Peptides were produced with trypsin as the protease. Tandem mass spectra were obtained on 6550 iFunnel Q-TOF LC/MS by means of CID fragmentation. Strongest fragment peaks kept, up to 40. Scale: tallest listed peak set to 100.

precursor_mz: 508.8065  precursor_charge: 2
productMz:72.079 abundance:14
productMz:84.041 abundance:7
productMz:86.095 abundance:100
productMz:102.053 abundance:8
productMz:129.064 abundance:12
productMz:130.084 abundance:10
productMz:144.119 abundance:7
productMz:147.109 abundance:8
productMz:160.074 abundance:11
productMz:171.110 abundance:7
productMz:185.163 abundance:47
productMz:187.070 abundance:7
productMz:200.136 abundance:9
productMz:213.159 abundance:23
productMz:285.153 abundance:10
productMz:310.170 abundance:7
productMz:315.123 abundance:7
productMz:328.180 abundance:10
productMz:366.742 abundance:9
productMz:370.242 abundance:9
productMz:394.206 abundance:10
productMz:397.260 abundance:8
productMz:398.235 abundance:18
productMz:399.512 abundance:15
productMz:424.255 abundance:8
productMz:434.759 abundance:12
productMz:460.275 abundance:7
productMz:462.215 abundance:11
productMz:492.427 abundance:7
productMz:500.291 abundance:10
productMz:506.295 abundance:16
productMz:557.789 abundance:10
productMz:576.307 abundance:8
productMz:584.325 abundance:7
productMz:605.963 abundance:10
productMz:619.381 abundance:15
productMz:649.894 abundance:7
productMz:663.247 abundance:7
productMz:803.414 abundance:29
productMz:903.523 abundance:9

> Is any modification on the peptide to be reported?
None to report.

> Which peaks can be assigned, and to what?
imm(V) 72.079, imm(L/I) 86.095, y1-NH3 130.084, y1 147.109, b2 171.110, b3 285.153, y2 310.170, y6²⁺ 366.742, a4 370.242, b4 398.235, parent-NH3²⁺ 500.291, y4 506.295, y5 619.381, y8 903.523

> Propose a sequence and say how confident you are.
IGNILPVYK
Assignment confidence: 90%

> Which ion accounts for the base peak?
That's imm(L/I) at m/z 86.095, in other words the immonium ion of leucine or isoleucine.

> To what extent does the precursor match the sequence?
The error is -8.0 ppm relative to the theoretical m/z of 508.8106.